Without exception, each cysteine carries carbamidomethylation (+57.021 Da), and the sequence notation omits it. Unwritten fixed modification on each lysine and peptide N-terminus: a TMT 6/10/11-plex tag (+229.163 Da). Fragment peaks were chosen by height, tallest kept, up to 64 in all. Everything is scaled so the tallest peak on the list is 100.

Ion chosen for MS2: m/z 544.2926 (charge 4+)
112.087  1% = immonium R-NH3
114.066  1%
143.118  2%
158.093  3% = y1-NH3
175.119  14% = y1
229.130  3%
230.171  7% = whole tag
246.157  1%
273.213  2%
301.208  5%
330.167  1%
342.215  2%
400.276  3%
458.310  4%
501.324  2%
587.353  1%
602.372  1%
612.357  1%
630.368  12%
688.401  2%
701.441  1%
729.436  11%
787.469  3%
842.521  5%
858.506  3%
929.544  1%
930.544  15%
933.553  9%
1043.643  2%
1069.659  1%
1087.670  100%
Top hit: SHCLKN[Deamidated]GVTDLSMPR [0.40]
Neutral mass: 2173.141 Da

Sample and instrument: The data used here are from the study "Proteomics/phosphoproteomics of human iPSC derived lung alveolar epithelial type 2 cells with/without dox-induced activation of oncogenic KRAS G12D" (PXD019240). The specimen is from Homo sapiens. Cleavage enzyme: trypsin. MS used: Q Exactive HF-X. The peak lists were processed by MaxQuant, which moves fragments of known charge to their 1+ m/z.